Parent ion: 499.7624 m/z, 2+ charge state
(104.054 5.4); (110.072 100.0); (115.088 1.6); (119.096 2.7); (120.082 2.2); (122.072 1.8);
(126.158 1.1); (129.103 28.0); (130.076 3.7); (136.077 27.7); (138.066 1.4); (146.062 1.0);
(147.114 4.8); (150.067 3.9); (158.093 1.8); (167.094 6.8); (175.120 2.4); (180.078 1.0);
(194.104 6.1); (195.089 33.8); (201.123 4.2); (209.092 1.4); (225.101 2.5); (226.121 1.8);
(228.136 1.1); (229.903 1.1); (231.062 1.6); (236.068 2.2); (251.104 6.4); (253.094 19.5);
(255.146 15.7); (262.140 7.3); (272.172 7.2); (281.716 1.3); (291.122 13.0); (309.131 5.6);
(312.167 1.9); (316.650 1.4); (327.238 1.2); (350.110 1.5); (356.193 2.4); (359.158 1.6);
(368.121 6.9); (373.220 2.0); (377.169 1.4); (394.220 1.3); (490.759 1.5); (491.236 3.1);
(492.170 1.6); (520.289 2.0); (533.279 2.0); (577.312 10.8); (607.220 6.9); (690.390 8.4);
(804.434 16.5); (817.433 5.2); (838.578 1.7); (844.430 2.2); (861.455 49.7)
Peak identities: immonium H at 110.072; immonium F at 120.082; y1-NH3 at 158.093; a2 at 167.094; y1 at 175.120; b2 at 195.089; internal NL at 228.136; y2-NH3 at 255.146; y2 at 272.172; b3-H2O at 291.122; b3 at 309.131; y3-NH3 at 356.193; y3 at 373.220; p-H2O^2 at 490.759; y4 at 520.289; y5 at 577.312; y6 at 690.390; y7 at 804.434; y8-NH3 at 844.430; y8 at 861.455
Peptide matches:
* HGNLGFTPR, high
Molecular formula: C44H67N15O12; Calculated mass: 997.5094 Da; Intensity explained: 62%; Bonds covered: 8 of 8; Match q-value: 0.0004

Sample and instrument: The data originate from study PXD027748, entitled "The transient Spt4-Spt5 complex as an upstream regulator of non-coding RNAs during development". Organism: Paramecium tetraurelia. The study examines the role of the Spt4-Spt5 elongation complex in germline non-coding transcription during meiosis in Paramecium tetraurelia. Cells expressing 3xFLAG-tagged Spt4mB or Spt5m, and control cells, were harvested at the start of the sexual cycle, and anti-FLAG pull-downs were analysed by mass spectrometry to identify interacting proteins. The peptides come from proteins digested with trypsin. Instrument | Q Exactive.